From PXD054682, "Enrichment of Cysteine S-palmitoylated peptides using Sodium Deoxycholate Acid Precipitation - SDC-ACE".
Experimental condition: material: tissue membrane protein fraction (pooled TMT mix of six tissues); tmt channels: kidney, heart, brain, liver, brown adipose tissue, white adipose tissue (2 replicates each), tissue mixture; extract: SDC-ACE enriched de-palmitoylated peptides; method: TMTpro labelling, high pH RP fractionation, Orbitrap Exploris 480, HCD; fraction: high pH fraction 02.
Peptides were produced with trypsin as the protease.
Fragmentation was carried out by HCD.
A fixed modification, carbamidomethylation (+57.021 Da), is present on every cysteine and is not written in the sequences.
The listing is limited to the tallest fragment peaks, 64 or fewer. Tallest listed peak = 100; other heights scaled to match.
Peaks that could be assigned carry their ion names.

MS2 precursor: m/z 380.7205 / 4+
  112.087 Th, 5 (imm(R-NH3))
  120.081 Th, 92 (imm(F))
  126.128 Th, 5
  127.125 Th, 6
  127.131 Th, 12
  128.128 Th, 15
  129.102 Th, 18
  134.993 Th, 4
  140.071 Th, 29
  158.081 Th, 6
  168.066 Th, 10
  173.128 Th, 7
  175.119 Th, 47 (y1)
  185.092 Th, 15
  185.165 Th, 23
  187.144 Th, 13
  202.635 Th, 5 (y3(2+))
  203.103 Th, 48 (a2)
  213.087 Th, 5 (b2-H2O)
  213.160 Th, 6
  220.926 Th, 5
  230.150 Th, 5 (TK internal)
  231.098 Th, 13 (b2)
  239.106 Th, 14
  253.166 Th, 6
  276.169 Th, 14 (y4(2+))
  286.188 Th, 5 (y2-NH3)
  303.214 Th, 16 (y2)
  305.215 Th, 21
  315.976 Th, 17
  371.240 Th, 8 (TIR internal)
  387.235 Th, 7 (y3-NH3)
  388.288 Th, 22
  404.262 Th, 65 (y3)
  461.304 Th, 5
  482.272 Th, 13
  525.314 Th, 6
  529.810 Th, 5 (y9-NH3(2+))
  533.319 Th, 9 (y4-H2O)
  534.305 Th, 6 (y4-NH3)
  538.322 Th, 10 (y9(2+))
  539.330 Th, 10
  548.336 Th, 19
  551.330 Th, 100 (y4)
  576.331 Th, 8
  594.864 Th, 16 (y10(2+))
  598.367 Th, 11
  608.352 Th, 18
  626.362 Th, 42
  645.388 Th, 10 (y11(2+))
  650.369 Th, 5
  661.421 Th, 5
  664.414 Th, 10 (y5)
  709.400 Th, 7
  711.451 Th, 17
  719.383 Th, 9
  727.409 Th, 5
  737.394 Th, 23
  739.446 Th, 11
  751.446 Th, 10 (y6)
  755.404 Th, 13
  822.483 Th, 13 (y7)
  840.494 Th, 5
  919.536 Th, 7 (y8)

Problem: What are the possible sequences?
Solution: TETIRPASIFTKR, near certain

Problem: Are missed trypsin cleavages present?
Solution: Count: 1. Location: after K12.

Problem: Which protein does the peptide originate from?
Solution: Carnitine O-palmitoyltransferase 2, mitochondrial (Cpt2, P52825, Mus musculus), residues 499 to 511.

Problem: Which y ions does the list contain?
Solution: y1, y2, y3, y4, y5, y6, y7, y8, y9, y10 and y11.